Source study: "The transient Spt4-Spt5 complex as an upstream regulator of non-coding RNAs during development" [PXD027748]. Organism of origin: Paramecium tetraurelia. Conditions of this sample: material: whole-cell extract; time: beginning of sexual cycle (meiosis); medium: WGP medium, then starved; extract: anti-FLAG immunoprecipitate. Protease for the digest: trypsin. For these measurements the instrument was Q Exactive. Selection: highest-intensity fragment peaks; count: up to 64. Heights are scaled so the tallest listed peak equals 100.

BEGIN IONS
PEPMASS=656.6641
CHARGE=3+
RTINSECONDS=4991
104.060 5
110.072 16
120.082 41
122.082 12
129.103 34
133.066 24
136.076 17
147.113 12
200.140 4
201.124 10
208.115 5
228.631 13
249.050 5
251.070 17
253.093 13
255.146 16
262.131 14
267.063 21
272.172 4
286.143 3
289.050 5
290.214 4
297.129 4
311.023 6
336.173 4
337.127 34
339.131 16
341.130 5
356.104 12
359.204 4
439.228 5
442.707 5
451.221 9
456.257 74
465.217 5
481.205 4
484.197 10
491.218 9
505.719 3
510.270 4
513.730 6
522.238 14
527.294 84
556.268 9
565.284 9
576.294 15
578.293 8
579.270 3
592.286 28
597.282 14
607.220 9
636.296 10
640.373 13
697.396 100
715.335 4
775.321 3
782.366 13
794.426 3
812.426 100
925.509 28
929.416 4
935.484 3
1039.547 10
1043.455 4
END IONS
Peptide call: DCHKLGQFNLDGIAPSPR, almost certain
Mods: none | Formula: C85H134N26O26S | Monoisotopic mass: 1966.9683 Da | Intensity explained: 61% | Bonds covered: 13 of 17 | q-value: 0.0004 | Source protein: Chromosome undetermined scaffold_33, whole genome shotgun sequence (Hsp70Pt01, Q3SD87) | Location: 453-470 | Neutral mass: 1966.970 Da
Marked peaks:
ion	m/z
y7	697.40
y8	812.43
y5	527.29
y4	456.26
immonium F	120.08
y9	925.51
y2-17	255.15
immonium H	110.07
b5	597.28
b9(2+)	522.24
y4(2+)	228.63
y6	640.37
b7	782.37
b3	356.10
b11(2+)	636.30
b4	484.20
y10	1039.55
b9-17(2+)	513.73
y4-17	439.23
b8(2+)	465.22
b8	929.42
b9	1043.46
y2	272.17
y3	359.20
y5-17	510.27
b5-18	579.27
y8-18	794.43